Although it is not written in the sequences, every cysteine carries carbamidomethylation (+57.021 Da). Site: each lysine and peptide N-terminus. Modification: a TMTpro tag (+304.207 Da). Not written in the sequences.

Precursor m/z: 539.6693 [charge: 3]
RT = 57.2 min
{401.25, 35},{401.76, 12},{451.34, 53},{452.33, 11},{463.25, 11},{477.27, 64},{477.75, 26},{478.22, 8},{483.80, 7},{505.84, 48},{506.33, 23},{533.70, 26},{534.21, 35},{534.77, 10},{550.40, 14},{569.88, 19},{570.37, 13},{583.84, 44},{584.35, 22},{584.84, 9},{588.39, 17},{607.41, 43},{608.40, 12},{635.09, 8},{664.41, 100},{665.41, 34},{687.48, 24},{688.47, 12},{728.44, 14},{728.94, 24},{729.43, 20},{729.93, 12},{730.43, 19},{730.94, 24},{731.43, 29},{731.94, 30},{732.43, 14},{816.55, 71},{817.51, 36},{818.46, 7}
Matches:
1. IGLVEHGGVK (0.99)
PTMs: only the fixed ones
Formula: C61[13C]14H127N15[15N]4O19
Precursor mass error: -2.8 ppm
Cleavages seen: 7 of 9
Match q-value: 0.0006
Observed mass: 1615.986 Da
Assignments: 401.25 y5 2+; 451.34 y1; 452.33 y1 iso1; 477.27 b6 2+; 505.84 b7 2+; 550.40 y2; 570.37 b3-H2O; 583.84 b9 2+; 588.39 b3; 607.41 y3; 608.40 y3 iso1; 664.41 y4; 665.41 y4 iso1; 687.48 b4; 688.47 b4 iso1; 816.55 b5; 817.51 b5 iso1

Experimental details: The biological source of the sample is Macaca mulatta. Sample details: run type: fraction series; material: seminal fluid; mixed conditions: pre-THC, moderate THC, heavy THC and post-discontinuation samples plus pooled reference. The peptides result from digestion with trypsin. Measurements were performed with Orbitrap Fusion as the instrument. Expect fragment mass errors of up to 0.5 m/z.